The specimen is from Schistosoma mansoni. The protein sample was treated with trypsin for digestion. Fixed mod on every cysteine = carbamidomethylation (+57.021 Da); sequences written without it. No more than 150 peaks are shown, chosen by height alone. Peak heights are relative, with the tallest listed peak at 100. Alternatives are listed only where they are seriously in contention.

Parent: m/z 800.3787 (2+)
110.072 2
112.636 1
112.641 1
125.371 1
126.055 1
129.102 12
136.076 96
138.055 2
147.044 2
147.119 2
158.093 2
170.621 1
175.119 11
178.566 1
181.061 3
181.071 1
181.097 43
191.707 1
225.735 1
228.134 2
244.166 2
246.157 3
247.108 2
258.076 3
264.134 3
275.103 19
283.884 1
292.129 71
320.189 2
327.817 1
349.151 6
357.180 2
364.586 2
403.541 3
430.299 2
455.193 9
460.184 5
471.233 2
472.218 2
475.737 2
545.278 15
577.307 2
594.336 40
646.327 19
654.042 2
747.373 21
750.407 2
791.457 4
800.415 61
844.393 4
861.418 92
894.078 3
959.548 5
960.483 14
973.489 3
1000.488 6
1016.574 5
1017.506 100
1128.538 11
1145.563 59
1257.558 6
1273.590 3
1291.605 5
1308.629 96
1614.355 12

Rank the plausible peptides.
1) YQYQGVNTTGNQAR, probability 0.99

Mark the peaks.
136.076 is Y immonium, 158.093 is y1-NH3, 175.119 is y1, 246.157 is y2, 264.134 is a2, 275.103 is b2-NH3, 292.129 is b2, 349.151 is internal-YQG, 455.193 is b3, 471.233 is y4-NH3, 545.278 is y5, 646.327 is y6, 747.373 is y7, 844.393 is y8-NH3, 861.418 is y8, 960.483 is y9, 1000.488 is y10-NH3, 1017.506 is y10, 1128.538 is y11-NH3, 1145.563 is y11, 1291.605 is y12-NH3, 1308.629 is y12

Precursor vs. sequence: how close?
That is an error of -0.6 ppm, since the calculated m/z is 800.3791.

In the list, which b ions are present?
b2 and b3.

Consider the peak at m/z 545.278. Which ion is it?
Identity of m/z 545.278: y5 - the last 5 residues (GNQAR), charge 1+.

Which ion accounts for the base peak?
At m/z 1017.506 the ion is y10, which denotes the last 10 residues (GVNTTGNQAR), charge 1+.